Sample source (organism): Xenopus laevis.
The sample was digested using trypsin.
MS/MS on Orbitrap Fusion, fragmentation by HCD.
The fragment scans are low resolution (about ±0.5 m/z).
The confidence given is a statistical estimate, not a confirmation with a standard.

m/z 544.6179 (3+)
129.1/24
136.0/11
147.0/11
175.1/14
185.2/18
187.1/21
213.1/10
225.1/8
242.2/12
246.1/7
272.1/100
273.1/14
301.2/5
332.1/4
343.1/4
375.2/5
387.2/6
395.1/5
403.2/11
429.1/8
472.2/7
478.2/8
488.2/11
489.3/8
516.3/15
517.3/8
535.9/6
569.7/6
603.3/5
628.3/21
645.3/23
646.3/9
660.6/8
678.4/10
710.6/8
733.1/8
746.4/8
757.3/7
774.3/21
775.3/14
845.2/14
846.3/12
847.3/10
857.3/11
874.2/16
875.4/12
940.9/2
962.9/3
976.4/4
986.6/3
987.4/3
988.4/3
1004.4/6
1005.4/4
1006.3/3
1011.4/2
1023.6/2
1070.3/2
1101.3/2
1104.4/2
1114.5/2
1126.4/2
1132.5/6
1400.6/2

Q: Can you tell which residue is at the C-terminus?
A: Arginine, R.

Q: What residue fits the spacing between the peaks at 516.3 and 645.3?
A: The residue matching the gap of 129.0 is glutamate (E), residue mass 129.0.

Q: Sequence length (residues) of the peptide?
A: Length: 13 residues.

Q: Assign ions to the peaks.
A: y1 175.1, y2 272.1, y3 387.2, y5 628.3, y6 757.3, b3 403.2, b4 516.3, b5 645.3, b6 774.3, b8 1004.4, b9 1132.5, b7-H2O 857.3, b9-H2O 1114.5, a1 129.1, a3 375.2, a4 488.2, b5 M+1 646.3, b6 M+1 775.3, b8 M+1 1005.4

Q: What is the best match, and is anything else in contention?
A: RFVLEETEQLDPR, firm

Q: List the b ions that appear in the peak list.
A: b3, b4, b5, b6, b8 and b9.